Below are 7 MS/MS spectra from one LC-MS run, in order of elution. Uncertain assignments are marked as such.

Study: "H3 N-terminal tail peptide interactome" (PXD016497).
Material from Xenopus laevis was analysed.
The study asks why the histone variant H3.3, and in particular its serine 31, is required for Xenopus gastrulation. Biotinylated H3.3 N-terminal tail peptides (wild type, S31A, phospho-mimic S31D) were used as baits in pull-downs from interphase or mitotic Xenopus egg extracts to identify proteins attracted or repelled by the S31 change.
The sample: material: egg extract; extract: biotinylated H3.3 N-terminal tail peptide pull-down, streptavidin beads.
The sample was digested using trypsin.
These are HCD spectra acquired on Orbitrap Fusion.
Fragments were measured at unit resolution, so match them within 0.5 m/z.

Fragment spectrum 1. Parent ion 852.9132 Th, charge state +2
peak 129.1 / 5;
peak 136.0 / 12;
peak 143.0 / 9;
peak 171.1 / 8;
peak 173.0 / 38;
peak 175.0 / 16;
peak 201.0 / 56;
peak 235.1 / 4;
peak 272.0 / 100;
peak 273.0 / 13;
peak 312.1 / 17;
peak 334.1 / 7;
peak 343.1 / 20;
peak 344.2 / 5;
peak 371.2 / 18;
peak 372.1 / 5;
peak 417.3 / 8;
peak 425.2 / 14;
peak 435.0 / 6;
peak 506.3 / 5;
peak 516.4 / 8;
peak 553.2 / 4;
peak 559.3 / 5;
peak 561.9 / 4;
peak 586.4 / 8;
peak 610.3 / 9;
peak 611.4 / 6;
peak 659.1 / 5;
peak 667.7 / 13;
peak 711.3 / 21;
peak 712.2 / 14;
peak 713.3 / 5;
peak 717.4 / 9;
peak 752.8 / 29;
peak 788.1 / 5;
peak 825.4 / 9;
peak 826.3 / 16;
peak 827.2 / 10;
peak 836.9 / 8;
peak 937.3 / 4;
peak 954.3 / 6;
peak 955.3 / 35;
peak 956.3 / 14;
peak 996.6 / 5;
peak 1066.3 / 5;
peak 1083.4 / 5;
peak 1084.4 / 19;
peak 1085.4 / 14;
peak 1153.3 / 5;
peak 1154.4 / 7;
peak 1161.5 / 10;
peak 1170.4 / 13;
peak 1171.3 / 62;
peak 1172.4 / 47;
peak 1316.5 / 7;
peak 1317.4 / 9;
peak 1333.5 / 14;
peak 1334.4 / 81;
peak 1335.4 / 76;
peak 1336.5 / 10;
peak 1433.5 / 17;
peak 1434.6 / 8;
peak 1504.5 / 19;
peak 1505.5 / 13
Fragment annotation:
- 175.0: y1
- 312.1: y2
- 425.2: y3
- 553.2: y4
- 610.3: y5
- 711.3: y6
- 826.3: y7
- 955.3: y8
- 1084.4: y9
- 1171.3: y10
- 586.4: y10++
- 1334.4: y11
- 667.7: y11++
- 1433.5: y12
- 717.4: y12++
- 1504.5: y13
- 752.8: y13++
- 201.0: b2
- 272.0: b3
- 371.2: b4
- 937.3: y8-H2O
- 1066.3: y9-H2O
- 1153.3: y10-H2O
- 1154.4: y10-NH3
- 1316.5: y11-H2O
- 1317.4: y11-NH3
- 173.0: a2
- 343.1: a4
- 506.3: a5
- 136.0: Y immonium
- 372.1: b4 13C
- 827.2: y7 13C
- 956.3: y8 13C
- 1085.4: y9 13C
- 1172.4: y10 13C
- 1335.4: y11 13C
- 1434.6: y12 13C
- 1505.5: y13 13C
Suggested sequence: TVAVYSEQ[+0.9840]DTGQIHR
Chance of being right: 0.95
Other possibilities: none found
Calculated mass: 1703.8115 Da | Source protein: Pyruvate carboxylase (LOC108715122, A0A1L8GCZ4) | Protein positions: 63-77

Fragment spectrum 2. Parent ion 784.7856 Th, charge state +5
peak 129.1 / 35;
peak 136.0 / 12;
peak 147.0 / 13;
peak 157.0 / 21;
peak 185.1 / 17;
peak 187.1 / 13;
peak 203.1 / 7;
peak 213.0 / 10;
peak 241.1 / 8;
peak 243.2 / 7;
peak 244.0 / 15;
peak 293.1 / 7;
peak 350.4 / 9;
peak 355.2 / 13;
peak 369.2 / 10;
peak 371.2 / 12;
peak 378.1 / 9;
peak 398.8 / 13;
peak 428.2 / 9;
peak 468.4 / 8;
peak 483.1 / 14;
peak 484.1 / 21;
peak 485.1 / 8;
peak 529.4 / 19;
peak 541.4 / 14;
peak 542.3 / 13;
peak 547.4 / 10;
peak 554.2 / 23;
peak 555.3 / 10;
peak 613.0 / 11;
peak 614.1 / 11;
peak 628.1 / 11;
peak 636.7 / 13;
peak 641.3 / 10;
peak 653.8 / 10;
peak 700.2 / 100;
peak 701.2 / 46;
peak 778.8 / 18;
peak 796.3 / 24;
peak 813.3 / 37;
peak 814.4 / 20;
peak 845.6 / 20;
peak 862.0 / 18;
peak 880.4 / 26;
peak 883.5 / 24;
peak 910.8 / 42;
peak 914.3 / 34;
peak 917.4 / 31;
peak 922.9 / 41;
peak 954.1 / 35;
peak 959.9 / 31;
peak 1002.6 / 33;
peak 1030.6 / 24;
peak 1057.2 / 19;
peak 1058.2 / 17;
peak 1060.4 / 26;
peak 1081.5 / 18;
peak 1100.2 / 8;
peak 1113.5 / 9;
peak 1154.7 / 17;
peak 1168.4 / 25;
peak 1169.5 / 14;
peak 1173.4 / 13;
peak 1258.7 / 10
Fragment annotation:
- 147.0: y1
- 355.2: y3
- 484.1: y4
- 613.0: y5
- 700.2: y6
- 813.3: y7
- 914.3: y8
- 954.1: y25+++
- 185.1: b2
- 428.2: b4
- 1060.4: b9
- 1173.4: b10
- 1002.6: b26+++
- 129.1: y1-H2O
- 796.3: y7-NH3
- 157.0: a2
- 136.0: Y immonium
- 485.1: y4 13C
- 701.2: y6 13C
- 814.4: y7 13C
Suggested sequence: ALDQFKEEVIFSDKGYVVEHPTSQQETISEEHAK via the M+1 peak
Chance of being right: 0.70
Other possibilities: ALDQFKEEVIFSDKGYVVEHPTSQ[+0.9840]QETISEEHAK, 0.10; ALDQFKEEVIFSDKGYVVEHPTSQQ[+0.9840]ETISEEHAK, 0.05

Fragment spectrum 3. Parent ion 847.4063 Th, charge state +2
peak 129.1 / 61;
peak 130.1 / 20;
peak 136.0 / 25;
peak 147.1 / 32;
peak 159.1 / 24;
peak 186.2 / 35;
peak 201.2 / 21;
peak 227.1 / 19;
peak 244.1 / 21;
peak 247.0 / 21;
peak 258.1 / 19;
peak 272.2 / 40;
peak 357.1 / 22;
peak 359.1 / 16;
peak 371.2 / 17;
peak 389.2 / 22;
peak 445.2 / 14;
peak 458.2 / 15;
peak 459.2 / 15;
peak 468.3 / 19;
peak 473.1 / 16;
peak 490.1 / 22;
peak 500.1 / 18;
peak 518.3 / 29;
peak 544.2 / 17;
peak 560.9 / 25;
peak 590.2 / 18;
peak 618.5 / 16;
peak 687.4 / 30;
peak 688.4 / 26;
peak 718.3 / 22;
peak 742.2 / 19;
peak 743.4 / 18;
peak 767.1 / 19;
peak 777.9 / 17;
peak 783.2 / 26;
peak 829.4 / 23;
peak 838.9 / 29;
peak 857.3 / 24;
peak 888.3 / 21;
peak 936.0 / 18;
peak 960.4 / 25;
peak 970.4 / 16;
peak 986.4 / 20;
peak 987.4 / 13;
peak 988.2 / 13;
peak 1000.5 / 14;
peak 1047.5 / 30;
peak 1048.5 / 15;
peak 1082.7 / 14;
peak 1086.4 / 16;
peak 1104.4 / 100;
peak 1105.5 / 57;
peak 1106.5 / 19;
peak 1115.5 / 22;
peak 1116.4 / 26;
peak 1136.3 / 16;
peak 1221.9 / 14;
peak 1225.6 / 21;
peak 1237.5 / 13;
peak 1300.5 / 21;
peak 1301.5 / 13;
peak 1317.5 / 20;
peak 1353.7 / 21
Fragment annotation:
- 147.1: y1
- 389.2: y3
- 518.3: y4
- 718.3: y6
- 960.4: y8
- 1047.5: y9
- 1104.4: y10
- 1317.5: y12
- 247.0: b2
- 490.1: b4
- 129.1: y1-H2O
- 371.2: y3-H2O
- 473.1: b4-NH3
- 1048.5: y9 13C
- 1105.5: y10 13C
Suggested sequence: MDENVGSLETVEELK via the M+1 peak
Chance of being right: 0.99
Other possibilities: none found
Calculated mass: 1691.7924 Da

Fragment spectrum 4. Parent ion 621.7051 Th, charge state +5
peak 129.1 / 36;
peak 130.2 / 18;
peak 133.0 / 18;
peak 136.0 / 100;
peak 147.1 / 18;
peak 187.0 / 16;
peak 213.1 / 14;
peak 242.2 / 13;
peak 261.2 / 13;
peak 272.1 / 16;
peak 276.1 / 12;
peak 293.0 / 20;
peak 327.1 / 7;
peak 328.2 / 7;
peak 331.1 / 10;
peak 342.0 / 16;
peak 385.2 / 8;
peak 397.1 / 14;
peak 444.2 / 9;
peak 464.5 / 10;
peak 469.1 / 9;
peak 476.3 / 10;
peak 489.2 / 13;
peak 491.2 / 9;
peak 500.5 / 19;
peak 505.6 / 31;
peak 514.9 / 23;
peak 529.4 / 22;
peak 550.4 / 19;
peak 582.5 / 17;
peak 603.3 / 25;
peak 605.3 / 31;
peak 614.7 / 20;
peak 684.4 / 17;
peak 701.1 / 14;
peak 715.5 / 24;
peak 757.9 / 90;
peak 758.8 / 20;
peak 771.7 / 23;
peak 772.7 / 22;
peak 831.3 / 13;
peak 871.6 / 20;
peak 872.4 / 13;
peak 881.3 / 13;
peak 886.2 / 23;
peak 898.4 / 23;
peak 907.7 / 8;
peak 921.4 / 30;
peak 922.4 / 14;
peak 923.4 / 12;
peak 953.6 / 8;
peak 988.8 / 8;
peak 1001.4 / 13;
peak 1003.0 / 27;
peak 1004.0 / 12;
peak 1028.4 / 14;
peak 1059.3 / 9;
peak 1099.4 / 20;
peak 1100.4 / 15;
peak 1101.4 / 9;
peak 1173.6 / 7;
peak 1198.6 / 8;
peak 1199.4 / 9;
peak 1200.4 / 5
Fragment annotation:
- 147.1: y1
- 397.1: y3
- 898.4: y8
- 1173.6: y10
- 757.9: y13++
- 953.6: y16++
- 1003.0: y17++
- 881.3: b9
- 1028.4: b10
- 514.9: b10++
- 1099.4: b11
- 550.4: b11++
- 1198.6: b12
- 242.2: y2-H2O
- 129.1: b2 or y1-H2O
- 136.0: Y immonium
- 1100.4: b11 13C
Suggested sequence: AGQDTHTIGFAVYEVPDEFKGCQNVHLK via the M+1 peak
Chance of being right: 0.90
Other possibilities: none found
Calculated mass: 3102.4869 Da | Source protein: Calpain-1 catalytic subunit (capn11.L, Q6PAF2) | Protein positions: 425-452

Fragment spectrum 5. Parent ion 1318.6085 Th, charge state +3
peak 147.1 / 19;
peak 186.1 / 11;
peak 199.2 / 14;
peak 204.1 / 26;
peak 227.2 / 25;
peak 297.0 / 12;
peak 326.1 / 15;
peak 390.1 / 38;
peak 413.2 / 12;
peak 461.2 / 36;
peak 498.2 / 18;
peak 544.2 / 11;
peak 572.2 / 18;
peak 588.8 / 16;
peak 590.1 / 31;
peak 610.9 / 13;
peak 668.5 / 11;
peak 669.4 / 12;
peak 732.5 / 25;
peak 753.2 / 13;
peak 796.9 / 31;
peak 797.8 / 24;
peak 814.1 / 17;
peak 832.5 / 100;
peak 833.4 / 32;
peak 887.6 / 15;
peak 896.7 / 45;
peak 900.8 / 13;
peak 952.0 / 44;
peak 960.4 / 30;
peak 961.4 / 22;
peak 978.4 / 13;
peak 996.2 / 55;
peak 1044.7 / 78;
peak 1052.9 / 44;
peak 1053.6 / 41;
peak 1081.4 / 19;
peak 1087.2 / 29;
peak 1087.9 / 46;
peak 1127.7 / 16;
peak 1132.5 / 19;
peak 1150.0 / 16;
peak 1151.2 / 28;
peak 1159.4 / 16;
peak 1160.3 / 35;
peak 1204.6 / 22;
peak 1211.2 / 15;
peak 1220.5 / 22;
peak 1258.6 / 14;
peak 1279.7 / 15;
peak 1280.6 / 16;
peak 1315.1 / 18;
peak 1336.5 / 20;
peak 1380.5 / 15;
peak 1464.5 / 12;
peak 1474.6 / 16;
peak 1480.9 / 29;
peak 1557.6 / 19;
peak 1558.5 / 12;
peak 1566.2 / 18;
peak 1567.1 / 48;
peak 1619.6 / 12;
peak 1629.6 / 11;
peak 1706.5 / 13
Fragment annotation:
- 147.1: y1
- 204.1: y2
- 390.1: y4
- 461.2: y5
- 1220.5: y11
- 610.9: y11++
- 668.5: y12++
- 732.5: y13++
- 796.9: y14++
- 832.5: y15++
- 896.7: y16++
- 960.4: y17++
- 227.2: b2
- 186.1: y2-H2O
- 572.2: y6-NH3
- 199.2: a2
- 1204.6: a11
- 1132.5: y20++ or y10-NH3
Suggested sequence: LLISMCQGN[+0.9840]RDESQNVNMQQAEQDAQRLYQAGEGK
Chance of being right: 0.30
Other possibilities: LLISMCQGNRDESQNVNMQQ[+0.9840]AEQDAQRLYQAGEGK, 0.20; LLISMCQGNRDESQN[+0.9840]VNMQQAEQDAQRLYQAGEGK, 0.10; LLISMCQGNRDESQNVNMQQAEQ[+0.9840]DAQRLYQAGEGK, 0.05

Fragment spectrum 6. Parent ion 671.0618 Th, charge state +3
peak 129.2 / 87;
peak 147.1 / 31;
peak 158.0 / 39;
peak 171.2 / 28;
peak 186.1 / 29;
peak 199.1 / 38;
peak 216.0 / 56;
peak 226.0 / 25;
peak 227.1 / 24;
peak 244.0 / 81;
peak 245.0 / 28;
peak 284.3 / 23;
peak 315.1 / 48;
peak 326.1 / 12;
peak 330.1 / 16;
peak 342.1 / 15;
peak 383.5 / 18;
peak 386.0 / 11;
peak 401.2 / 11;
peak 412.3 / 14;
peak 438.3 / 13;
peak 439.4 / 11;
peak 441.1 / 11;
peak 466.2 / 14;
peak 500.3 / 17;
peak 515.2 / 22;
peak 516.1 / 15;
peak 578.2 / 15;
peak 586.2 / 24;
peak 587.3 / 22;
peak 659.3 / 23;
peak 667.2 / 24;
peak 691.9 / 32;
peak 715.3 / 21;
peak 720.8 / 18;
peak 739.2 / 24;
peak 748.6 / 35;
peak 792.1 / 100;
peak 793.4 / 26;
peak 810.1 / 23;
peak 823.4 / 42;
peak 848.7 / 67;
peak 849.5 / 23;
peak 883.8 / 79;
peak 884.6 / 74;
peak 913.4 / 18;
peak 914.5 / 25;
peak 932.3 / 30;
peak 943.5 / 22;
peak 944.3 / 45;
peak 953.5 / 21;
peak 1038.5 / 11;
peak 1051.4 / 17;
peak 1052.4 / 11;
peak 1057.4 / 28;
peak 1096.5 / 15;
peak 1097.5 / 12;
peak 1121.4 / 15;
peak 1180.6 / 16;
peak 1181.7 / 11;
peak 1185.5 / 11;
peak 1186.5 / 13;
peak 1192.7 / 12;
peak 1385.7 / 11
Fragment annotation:
- 147.1: y1
- 691.9: y12++
- 748.6: y13++
- 792.1: y14++
- 848.7: y15++
- 883.8: y16++
- 244.0: b2
- 315.1: b3
- 158.0: b3++
- 515.2: b5
- 932.3: b17++
- 129.2: y1-H2O
- 226.0: b2-H2O
- 216.0: a2
Suggested sequence: NEALSLLLRDAIVQAQKK via the M+1 peak
Chance of being right: 0.90
Other possibilities: none found
Calculated mass: 2009.1633 Da | Source protein: Glutamine--tRNA ligase (XELAEV_18025932mg, A0A974HMJ7) | Protein positions: 25-42

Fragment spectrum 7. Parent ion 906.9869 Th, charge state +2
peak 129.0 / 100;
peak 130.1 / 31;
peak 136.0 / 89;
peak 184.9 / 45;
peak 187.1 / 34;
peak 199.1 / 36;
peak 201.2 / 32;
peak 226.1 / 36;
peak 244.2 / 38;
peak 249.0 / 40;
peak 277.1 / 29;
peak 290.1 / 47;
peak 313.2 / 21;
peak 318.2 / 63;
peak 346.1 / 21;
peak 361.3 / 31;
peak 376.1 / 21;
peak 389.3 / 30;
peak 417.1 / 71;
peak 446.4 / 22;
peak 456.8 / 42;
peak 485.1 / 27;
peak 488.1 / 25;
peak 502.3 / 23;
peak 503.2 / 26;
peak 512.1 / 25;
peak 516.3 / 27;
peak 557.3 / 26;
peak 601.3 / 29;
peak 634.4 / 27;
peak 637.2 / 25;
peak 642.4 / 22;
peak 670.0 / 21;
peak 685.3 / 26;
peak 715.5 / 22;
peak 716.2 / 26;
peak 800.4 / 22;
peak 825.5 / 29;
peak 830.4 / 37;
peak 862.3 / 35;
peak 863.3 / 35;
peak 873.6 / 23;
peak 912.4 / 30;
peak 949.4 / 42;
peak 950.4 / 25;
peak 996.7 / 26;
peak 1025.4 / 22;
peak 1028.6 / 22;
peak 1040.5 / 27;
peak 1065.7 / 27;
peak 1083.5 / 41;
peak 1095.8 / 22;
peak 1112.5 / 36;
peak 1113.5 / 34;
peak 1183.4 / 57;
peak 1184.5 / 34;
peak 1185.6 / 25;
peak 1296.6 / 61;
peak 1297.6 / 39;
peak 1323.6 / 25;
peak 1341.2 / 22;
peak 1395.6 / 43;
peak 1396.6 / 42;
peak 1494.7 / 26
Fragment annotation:
- 361.3: y3
- 637.2: y5
- 862.3: y7
- 949.4: y8
- 1112.5: y9
- 1183.4: y10
- 1296.6: y11
- 1395.6: y12
- 1494.7: y13
- 318.2: b3
- 417.1: b4
- 516.3: b5
- 950.4: b9
- 129.0: y1-H2O
- 290.1: a3
- 488.1: a5
- 601.3: a6
- 136.0: Y immonium
- 1184.5: y10 13C
- 1297.6: y11 13C
- 1396.6: y12 13C
Suggested sequence: M[+15.9949]GLVVIAYSPQFETLK via the M+1 peak
Chance of being right: 0.99
Other possibilities: none found
Calculated mass: 1810.9539 Da